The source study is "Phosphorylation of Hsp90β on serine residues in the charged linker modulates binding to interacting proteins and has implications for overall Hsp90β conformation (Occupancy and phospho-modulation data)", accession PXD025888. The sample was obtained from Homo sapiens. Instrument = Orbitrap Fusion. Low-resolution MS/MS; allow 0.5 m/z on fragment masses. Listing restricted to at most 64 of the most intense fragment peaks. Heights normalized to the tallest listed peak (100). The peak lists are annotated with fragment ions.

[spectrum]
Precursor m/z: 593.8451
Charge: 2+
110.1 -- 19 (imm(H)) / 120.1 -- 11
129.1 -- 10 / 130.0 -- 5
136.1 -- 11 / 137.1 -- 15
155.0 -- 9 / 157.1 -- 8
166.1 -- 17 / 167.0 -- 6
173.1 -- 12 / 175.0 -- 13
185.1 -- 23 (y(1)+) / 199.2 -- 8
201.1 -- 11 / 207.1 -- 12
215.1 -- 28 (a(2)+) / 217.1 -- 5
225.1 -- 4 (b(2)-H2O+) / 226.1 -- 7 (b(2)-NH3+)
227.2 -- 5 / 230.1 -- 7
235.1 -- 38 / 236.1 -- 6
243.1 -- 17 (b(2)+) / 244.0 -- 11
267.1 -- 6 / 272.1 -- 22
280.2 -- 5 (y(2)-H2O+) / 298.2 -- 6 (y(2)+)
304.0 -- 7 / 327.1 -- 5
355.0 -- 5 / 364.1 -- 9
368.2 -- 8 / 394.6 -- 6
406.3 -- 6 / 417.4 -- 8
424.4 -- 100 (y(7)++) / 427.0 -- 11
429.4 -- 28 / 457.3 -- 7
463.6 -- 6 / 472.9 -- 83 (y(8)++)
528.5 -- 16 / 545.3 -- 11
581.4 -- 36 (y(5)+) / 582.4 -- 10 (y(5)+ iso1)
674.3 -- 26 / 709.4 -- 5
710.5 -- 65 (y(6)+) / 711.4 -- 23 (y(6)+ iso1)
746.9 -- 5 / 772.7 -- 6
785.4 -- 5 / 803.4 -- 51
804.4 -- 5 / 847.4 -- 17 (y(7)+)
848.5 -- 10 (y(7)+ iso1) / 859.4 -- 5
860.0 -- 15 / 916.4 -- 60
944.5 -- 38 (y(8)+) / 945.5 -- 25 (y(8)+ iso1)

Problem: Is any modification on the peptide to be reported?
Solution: Affirmative: a heavy SILAC label on R10.

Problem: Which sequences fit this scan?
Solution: LEPHEGLLLR[+10.0083]
Posterior probability: 0.99